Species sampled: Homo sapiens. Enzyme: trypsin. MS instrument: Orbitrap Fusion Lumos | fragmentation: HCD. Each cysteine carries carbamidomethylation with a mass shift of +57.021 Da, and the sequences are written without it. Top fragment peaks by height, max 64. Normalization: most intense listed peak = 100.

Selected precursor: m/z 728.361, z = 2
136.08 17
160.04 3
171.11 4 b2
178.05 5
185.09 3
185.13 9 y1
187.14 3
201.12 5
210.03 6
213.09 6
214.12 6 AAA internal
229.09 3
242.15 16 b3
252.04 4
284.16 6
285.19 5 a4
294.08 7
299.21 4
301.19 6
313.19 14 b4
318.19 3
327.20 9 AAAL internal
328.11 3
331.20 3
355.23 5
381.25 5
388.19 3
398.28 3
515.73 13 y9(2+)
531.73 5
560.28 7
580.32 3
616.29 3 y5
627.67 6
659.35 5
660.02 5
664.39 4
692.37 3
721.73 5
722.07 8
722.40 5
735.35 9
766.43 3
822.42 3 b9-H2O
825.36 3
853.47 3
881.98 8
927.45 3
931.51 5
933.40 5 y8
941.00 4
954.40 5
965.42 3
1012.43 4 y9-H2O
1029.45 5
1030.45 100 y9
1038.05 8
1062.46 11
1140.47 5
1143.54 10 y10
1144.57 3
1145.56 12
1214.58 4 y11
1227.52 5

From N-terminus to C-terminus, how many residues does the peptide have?
Length: 14 residues.

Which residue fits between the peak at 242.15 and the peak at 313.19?
Subtraction gives 71.04, which matches the residue mass of alanine (A) (71.04).

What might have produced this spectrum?
VAAALPGMESTQDR[Label:13C(6)15N(4)]
Match confidence: near certain